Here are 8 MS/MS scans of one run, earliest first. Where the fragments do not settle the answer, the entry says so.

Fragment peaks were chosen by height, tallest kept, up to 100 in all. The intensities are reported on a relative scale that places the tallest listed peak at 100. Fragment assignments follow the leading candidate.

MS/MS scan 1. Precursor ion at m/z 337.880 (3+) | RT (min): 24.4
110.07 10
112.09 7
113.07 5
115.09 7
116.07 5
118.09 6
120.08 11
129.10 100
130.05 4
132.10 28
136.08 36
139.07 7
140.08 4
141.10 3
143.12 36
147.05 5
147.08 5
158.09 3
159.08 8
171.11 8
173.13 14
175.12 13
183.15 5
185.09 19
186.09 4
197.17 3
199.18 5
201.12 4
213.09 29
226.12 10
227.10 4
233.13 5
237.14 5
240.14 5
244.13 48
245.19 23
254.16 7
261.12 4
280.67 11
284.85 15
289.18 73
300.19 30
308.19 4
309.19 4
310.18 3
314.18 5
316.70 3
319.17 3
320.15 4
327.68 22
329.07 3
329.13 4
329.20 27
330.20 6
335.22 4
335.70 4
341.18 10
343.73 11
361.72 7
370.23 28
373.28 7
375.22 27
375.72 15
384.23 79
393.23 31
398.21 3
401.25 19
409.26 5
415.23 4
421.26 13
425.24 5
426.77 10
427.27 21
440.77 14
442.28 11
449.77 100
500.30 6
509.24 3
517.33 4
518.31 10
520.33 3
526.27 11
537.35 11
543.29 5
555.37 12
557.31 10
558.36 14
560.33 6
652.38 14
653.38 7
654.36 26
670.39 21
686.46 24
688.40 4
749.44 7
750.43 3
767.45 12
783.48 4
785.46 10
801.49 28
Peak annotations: y1 132.10, y2 245.19, y3 373.28, y5 558.36, y6 686.46, y6++ 343.73, y7 801.49, y7++ 401.25, y8++ 449.77, y8+++ 300.19, b7 767.45, b7++ 384.23, b8++ 440.77, y6-NH3++ 335.22, y7-H2O 783.48, b7-H2O 749.44, b7-NH3 750.43, b7-H2O++ 375.22, b7-NH3++ 375.72, a2 183.15, internal-KGQ 314.18, internal-PDK 341.18, internal-PDKG 398.21, internal-GQKL 427.27, internal-KGQK 442.28, internal-PDKGQ 526.27, internal-PDKGQK 654.36
Matches: {"LPDKGQKLI": "near certain, 98%"}
Share of listed intensity explained: 39%; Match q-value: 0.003

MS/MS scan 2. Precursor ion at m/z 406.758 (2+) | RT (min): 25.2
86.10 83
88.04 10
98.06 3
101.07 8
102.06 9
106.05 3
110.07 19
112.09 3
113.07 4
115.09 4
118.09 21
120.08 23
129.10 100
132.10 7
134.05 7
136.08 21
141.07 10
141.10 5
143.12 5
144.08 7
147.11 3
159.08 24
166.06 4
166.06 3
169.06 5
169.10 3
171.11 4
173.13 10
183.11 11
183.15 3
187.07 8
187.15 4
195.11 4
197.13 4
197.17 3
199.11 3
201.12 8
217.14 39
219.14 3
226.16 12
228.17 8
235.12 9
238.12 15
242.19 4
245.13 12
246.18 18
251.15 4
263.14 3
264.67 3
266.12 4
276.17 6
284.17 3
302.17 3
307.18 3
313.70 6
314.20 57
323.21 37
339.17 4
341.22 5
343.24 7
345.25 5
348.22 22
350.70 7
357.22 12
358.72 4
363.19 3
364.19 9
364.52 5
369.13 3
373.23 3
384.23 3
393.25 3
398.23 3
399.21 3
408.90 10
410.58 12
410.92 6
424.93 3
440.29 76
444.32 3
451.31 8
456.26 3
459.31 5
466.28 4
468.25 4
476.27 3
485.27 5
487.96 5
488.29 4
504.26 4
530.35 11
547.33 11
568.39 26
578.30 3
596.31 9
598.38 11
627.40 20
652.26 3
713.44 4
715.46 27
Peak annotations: none
Matches: no peptide assigned

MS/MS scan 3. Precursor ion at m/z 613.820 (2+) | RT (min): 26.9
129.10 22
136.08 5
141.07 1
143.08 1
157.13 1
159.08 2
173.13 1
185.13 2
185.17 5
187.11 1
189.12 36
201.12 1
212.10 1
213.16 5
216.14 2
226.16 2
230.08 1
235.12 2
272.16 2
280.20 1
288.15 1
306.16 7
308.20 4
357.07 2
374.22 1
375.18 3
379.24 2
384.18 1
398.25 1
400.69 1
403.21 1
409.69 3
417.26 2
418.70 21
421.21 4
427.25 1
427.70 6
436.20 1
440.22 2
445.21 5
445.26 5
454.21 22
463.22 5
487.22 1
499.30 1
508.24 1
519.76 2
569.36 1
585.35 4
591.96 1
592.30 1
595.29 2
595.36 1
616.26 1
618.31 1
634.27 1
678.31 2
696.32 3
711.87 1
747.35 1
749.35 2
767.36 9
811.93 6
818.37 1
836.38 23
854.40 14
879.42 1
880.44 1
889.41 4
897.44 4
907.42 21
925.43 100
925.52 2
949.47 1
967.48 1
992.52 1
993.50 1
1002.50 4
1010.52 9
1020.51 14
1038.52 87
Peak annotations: y2 189.12, b3 421.21, b4 508.24, b6 696.32, b7 767.36, b7++ 384.18, b8 854.40, b8++ 427.70, b9 925.43, b9++ 463.22, b10 1038.52, b10++ 519.76, b6-H2O 678.31, b7-H2O 749.35, b7-H2O++ 375.18, b8-H2O 836.38, b8-H2O++ 418.70, b9-H2O 907.42, b9-H2O++ 454.21, b10-H2O 1020.51, a9 897.44, a10 1010.52, internal-AS-H2O 141.07, internal-AL-CO 157.13, internal-AS 159.08, internal-AL 185.13, internal-LV-CO 185.17, internal-LV 213.16, internal-SAL 272.16, imm. Y 136.08
Matches: {"KYESSTASALVA": "very likely, 95%"}
Share of listed intensity explained: 78%; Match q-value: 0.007

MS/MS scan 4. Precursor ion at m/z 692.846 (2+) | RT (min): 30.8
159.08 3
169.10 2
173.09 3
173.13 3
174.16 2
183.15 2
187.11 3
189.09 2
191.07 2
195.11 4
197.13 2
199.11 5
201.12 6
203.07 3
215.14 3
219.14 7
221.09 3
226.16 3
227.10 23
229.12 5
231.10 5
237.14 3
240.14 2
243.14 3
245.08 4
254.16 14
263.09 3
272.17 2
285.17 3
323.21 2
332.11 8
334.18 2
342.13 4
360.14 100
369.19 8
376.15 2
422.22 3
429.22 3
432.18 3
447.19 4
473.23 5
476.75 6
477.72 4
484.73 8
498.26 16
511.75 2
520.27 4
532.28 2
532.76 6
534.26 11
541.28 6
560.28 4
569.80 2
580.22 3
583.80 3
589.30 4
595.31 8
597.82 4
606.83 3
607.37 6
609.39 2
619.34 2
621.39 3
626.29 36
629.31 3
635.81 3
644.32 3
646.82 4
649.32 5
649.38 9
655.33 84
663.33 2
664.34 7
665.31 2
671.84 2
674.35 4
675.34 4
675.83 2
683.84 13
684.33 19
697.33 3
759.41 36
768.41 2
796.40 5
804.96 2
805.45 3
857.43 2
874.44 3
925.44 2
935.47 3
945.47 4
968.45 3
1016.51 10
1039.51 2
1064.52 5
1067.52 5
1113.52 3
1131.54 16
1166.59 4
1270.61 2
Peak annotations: y2 191.07, y5 589.30, y7 759.41, y8 874.44, y9 945.47, y10 1016.51, y11 1131.54, y12++ 644.32, b2 254.16, b3 369.19, b6 626.29, b7 697.33, b8 796.40, b9++ 476.75, b10++ 541.28, b11++ 597.82, b12++ 655.33, y11-H2O 1113.52, y12-NH3 1270.61, y12-NH3++ 635.81, b2-NH3 237.14, b4-H2O 422.22, b9-NH3 935.47, b10-NH3 1064.52, b10-NH3++ 532.76, b12-NH3++ 646.82, a8 768.41, p-H2O++ 683.84, p-NH3++ 684.33, internal-LD-CO 201.12, internal-EL-CO 215.14, internal-LD 229.12, internal-EL 243.14
Matches: {"PRDAADAVRELDG": "near certain, 99%"}
Share of listed intensity explained: 47%; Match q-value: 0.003

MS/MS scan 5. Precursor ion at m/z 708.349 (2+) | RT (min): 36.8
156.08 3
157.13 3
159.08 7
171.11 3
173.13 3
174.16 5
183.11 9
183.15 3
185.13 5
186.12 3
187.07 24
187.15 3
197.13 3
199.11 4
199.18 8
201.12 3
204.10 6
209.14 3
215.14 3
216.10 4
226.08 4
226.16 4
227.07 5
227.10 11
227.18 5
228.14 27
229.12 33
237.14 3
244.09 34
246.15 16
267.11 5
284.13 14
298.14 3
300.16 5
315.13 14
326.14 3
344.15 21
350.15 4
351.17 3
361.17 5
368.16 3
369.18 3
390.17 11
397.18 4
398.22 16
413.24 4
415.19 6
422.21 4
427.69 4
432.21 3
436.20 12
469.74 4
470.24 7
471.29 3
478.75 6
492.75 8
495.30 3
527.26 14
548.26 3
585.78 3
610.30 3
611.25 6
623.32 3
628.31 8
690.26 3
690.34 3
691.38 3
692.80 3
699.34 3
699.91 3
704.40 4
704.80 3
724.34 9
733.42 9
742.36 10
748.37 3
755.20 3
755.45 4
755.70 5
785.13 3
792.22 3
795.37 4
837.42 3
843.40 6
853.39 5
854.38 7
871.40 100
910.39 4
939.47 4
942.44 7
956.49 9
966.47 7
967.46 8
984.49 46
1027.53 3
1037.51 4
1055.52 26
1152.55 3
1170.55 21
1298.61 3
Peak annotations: y2 246.15, y3 361.17, y4 432.21, b3 398.22, b4 527.26, b5 628.31, b6 742.36, b7 871.40, b7++ 436.20, b8 984.49, b8++ 492.75, b9 1055.52, b10 1170.55, b10++ 585.78, b11 1298.61, y2-H2O 228.14, y2-NH3 229.12, y3-NH3 344.15, y4-NH3 415.19, b5-H2O 610.30, b7-H2O 853.39, b7-NH3 854.38, b7-NH3++ 427.69, b8-H2O 966.47, b8-NH3 967.46, b9-H2O 1037.51, b10-H2O 1152.55, a7 843.40, a8 956.49, a9 1027.53, p-H2O++ 699.34, internal-IA-CO 157.13, internal-AD-CO 159.08, internal-IA 185.13, internal-AD 187.07, internal-TN 216.10, internal-NE-H2O 226.08, internal-NE 244.09, internal-HE 267.11, internal-IAD 300.16, internal-ADQ 315.13, internal-HET 368.16
Matches: {"FLHETNEIADQV": "near certain, 99%"}
Share of listed intensity explained: 68%; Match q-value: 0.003

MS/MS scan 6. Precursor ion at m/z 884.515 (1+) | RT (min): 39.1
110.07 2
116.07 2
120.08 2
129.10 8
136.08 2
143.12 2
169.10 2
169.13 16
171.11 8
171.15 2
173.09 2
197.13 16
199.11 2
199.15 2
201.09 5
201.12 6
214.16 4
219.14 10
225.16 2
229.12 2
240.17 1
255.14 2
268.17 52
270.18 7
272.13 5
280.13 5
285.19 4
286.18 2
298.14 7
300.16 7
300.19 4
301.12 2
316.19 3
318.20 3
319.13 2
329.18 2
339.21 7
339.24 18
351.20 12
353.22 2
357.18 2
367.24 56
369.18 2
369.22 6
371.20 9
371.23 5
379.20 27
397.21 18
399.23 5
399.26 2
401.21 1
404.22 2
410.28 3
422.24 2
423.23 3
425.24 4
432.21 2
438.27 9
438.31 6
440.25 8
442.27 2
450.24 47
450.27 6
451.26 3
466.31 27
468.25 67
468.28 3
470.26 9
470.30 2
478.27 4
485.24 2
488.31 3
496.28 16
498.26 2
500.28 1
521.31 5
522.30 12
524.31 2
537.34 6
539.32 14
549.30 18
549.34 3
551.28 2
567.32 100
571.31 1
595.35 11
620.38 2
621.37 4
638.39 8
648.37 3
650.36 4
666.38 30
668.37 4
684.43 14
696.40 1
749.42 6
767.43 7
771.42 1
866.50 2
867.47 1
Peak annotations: y2 219.14, y3 318.20, y5 488.31, y7 684.43, b2 201.09, b3 298.14, b4 397.21, b5 468.25, b6 567.32, b7 666.38, b8 767.43, y2-H2O 201.12, y3-H2O 300.19, y4-H2O 399.26, y5-H2O 470.30, b4-H2O 379.20, b5-H2O 450.24, b6-H2O 549.30, b7-H2O 648.37, b8-H2O 749.42, a2 173.09, a4 369.22, a5 440.25, a6 539.32, a7 638.39, p-H2O 866.50, internal-VA-CO 143.12, internal-AP 169.10, internal-PV-CO 169.13, internal-VA 171.11, internal-VV-CO 171.15, internal-PV 197.13, internal-VV 199.15, internal-APV 268.17, internal-VAV 270.18, internal-APVA 339.21, internal-PVAV 367.24, internal-AVVT 371.23, internal-PVAVV 466.31
Matches: {"EAPVAVVTV": "near certain, 98%"}
Share of listed intensity explained: 71%; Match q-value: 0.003

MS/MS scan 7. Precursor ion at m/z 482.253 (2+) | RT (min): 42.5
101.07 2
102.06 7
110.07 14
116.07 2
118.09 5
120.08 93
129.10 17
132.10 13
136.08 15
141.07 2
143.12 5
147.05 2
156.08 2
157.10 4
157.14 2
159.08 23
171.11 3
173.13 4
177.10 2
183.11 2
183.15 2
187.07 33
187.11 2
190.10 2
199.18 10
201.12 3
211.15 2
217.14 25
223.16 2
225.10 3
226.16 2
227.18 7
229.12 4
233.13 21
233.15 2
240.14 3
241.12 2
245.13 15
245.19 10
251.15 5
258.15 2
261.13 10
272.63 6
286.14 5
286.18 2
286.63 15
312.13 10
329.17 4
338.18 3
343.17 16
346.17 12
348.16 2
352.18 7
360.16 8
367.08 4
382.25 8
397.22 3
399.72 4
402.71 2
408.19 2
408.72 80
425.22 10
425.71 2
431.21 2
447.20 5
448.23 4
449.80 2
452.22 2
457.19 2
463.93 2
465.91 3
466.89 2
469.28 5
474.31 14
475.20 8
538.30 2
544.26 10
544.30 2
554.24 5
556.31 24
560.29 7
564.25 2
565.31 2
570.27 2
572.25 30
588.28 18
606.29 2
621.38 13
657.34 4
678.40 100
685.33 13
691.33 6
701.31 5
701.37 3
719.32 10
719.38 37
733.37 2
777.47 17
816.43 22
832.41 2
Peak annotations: y1 132.10, y2 245.19, y3 382.25, y4 469.28, y5 556.31, y6 719.38, y7 816.43, y7++ 408.72, b2 245.13, b3 408.19, b6 719.32, b6++ 360.16, y2-H2O 227.18, y5-H2O 538.30, y6-H2O 701.37, y7-H2O++ 399.72, b5-H2O 564.25, b6-H2O 701.31, a2 217.14, a6 691.33, internal-HL-CO 223.16, internal-SH 225.10, internal-PY-CO 233.13, internal-HL 251.15, internal-PY 261.13, internal-SSH 312.13, internal-SHL 338.18, internal-PYS 348.16, internal-SSHL 425.22, internal-YSSH 475.20, internal-PYSSH 572.25, internal-PYSSHL 685.33, imm. H 110.07, imm. F 120.08, imm. Y 136.08
Matches: {"FPYSSHLI": "near certain, 99%"}
Share of listed intensity explained: 54%; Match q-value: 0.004

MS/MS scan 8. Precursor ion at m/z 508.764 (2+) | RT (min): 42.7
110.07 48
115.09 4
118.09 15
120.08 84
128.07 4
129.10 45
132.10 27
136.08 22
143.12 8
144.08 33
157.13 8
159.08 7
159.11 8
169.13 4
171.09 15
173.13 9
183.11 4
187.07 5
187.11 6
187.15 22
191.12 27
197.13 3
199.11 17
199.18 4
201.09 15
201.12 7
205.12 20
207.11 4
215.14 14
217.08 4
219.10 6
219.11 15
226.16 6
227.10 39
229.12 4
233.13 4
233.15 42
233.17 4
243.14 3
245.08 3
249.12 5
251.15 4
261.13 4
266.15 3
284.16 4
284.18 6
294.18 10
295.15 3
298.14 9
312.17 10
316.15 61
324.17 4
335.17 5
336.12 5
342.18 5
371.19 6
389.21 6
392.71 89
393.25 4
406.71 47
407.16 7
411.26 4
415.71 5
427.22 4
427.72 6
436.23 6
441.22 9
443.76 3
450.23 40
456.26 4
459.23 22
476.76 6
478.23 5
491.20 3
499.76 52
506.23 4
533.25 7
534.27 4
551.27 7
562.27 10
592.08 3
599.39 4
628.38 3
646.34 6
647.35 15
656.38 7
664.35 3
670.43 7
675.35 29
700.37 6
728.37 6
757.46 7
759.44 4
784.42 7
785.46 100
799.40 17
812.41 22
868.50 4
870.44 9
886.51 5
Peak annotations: y1 118.09, y2 205.12, y3 342.18, b4 562.27, b5 675.35, b6 812.41, b6++ 406.71, b7++ 450.23, y2-H2O 187.11, y3-H2O 324.17, b7-H2O++ 441.22, a2 249.12, a5 647.35, a6 784.42, p-H2O++ 499.76, imm. H 110.07, imm. F 120.08
Matches: {"FERELHSV": "toss-up, 60%"}

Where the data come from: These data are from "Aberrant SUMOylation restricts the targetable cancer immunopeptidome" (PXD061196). Material from Homo sapiens was analysed. The study asks how aberrant SUMOylation shapes the HLA class-I immunopeptidome of lymphoma and other cancer cells. A panel of lymphoma cell lines was profiled by HLA-I ligandomics, and selected lines were treated with the SUMOylation inhibitor subasumstat (TAK-981), IFN-gamma or both. This deposit holds a single HLA class-I ligand run from one untreated panel cell line. Cells lysed in 1% CHAPS; HLA-A/B/C complexes immunopurified with W6/32 antibody, peptides eluted with 1% TFA, C18 desalted; nano-LC-MS/MS data-dependent acquisition on Orbitrap, unspecific Byonic search with netMHCpan binding assignment. The analysis was done without digesting the sample with a protease. Spectra were recorded on Q Exactive using HCD fragmentation.